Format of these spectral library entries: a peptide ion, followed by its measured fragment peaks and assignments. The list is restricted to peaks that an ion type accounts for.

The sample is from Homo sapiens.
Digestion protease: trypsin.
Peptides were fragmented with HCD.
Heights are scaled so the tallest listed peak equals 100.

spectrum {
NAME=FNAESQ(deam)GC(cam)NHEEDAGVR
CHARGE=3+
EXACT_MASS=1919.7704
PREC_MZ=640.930
peak  Ion m/z  RelativeIntensity  Annotation
1  102.0559  11  immonium E
2  110.0722  32  immonium H
3  120.0816  100  immonium F
4  133.0436  6  immonium C(cam)
5  158.0933  7  y1-NH3
6  173.0928  6  AE-CO internal
7  175.1199  23  y1
8  186.0888  6  NA internal
9  201.0877  6  AE internal
10  245.0937  15  b2-NH3
11  262.1198  30  b2
12  333.1568  7  b3
13  402.2479  41  y4
14  517.2746  10  y5
15  622.2596  11  y11^2
16  646.3177  11  y6
17  677.7782  5  y12-H2O^2
18  678.2692  8  b6
19  730.3013  15  y13^2
20  775.3624  15  y7
21  785.8189  6  y14-H2O^2
22  830.3395  6  y15^2
23  912.4150  13  y8
24  1243.5125  5  y11
25  1244.5093  6  y11 M+1
}
P(correct): 0.95